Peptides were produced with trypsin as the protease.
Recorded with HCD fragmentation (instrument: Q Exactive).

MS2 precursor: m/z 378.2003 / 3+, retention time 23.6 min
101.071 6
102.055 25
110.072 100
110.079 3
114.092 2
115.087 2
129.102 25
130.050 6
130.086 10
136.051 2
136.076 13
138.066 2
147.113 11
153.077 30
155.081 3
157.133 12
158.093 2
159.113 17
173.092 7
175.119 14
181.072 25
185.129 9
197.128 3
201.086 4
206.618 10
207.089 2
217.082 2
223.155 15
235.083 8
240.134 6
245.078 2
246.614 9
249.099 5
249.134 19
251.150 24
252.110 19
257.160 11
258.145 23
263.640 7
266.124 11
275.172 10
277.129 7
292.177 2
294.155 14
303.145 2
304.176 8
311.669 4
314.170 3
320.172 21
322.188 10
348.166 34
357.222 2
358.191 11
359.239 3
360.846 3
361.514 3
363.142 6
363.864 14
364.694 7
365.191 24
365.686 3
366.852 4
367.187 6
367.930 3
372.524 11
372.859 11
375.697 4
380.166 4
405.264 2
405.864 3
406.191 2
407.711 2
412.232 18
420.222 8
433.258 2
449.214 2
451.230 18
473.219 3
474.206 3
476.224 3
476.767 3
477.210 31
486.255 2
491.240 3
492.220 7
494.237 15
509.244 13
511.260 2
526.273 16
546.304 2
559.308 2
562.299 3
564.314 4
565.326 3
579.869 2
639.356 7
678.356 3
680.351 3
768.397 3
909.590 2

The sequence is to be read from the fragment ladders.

Taking the precursor at m/z 378.2003 with its charge of 3+, we get a neutral mass of 1131.579 Da.

y ladder (C-terminus first), start = water + proton (19.018):
y1 147.113: +128.095 = K
y2 275.172: +128.059 = Q
y3 412.232: +137.060 = H
y4 526.273: +114.041 = N
y5 639.356: +113.083 = L/I
y6 768.397: +129.041 = E
MH+ exceeds the last y ion by 364.19, corresponding to a stretch that the mass alone does not identify

b-ion series, N-terminus onward, starting at 1.007 (a proton):
b1 181.072: +180.065 = H with the terminal +43.01
b2 294.155: +113.083 = L/I
b3 365.191: +71.036 = A
b4 494.237: +129.046 = E

With a calculated mass of 1131.579 Da, [Carbamyl]-HLAELNHQK is the matched peptide. Caveat: nothing in these steps tells L from I.

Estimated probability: 0.85
Labelled peaks: 147.113 [y1+]; 275.172 [y2+]; 412.232 [y3+]; 206.618 [y3++]; 526.273 [y4+]; 263.640 [y4++]; 639.356 [y5+]; 768.397 [y6+]; 420.222 [y7++]; 476.767 [y8++]; 181.072 [b1+]; 294.155 [b2+]; 365.191 [b3+]; 494.237 [b4+]; 129.102 [y1-H2O+]; 130.086 [y1-NH3+]; 257.160 [y2-H2O+]; 258.145 [y2-NH3+]; 509.244 [y4-NH3+]; 311.669 [y5-NH3++]; 375.697 [y6-H2O++]; 476.224 [b4-H2O+]; 153.077 [a1+]; 372.524 [parent-NH3+++]; 314.170 [int. LAE]; 380.166 [int. NHQ]; 101.071 [immonium Q]; 102.055 [immonium E]; 110.072 [immonium H]; 372.859 [parent-NH3+++ M+1]